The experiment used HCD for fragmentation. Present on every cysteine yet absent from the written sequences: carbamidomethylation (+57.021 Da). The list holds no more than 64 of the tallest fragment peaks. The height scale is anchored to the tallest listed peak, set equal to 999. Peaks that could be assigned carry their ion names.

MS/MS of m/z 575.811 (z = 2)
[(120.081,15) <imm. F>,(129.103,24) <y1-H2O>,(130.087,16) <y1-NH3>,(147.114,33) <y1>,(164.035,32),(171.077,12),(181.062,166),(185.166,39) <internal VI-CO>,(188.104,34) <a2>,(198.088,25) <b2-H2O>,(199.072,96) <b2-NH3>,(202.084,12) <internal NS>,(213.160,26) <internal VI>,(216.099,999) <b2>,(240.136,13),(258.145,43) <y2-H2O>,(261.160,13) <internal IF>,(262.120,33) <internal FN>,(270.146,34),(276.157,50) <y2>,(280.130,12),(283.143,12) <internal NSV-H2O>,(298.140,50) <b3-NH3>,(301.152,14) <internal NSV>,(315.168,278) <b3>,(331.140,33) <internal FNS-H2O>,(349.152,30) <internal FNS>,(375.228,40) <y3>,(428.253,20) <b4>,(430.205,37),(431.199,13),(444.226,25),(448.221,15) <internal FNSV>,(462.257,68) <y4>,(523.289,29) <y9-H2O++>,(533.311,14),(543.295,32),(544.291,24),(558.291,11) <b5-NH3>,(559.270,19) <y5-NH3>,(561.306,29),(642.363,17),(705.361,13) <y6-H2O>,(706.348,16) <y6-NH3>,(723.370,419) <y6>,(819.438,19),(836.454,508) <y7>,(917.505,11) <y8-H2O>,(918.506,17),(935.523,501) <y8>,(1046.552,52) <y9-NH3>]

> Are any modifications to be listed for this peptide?
No modification to report.

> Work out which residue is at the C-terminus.
That is lysine (K).

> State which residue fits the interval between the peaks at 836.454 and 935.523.
Subtraction gives 99.069, which matches the residue mass of valine (V) (99.068).

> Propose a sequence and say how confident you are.
SQVIFNSVEK
How sure: very high, 99%
Lower-ranked matches: none in contention

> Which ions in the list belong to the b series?
b2, b3 and b4.

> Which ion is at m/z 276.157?
m/z 276.157 represents y2, namely the last 2 residues (EK), charge 1+.

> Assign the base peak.
m/z 216.099 is assigned as b2, that is, the first 2 residues (SQ), charge 1+.